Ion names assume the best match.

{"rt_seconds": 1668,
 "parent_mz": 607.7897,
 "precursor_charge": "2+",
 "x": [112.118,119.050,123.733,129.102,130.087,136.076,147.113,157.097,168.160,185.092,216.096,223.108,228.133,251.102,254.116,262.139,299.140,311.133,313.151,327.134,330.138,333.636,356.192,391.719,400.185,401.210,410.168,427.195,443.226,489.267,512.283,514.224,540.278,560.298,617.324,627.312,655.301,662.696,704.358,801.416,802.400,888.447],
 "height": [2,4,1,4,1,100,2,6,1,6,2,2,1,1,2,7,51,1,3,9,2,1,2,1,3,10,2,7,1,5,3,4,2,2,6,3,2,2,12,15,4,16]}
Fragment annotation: 147.113 is y1 +K, 262.139 is y2 +D, 489.267 is y4 +NI, 560.298 is y5 +A, 617.324 is y6 +G, 704.358 is y7 +S, 801.416 is y8 +P, 401.210 is y8 2+, 888.447 is y9 +S, 327.134 is b2 +YY, 129.102 is y1-H2O, 130.087 is y1-NH3, 299.140 is a2, 157.097 is SP-CO internal, 185.092 is SP internal, 216.096 is SGA internal, 223.108 is YS-CO internal, 228.133 is NI internal, 251.102 is YS internal, 313.151 is PSGA internal, 330.138 is SGAN internal, 356.192 is GANI internal, 427.195 is PSGAN internal, 540.278 is PSGANI internal, 136.076 is Imm-Y
Candidate peptides:
#1 YYSPSGANIDK, 99%
Mods: none | Chemical formula: C54H79N13O19 | Bonds covered: 8 of 10 | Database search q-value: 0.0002 | Source protein: Carboxyl-terminal protease (TPE_1680, S5ZNK7) | Protein positions: 356-366 | Measured neutral mass: 1213.565 Da | Stretches of unproven order: N8-I9

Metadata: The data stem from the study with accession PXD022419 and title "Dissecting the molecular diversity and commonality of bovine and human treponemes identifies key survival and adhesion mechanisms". Experimental condition: organism: Treponema pedis; material: cell pellet. The digesting enzyme was trypsin. Tandem mass spectra were obtained on Q Exactive.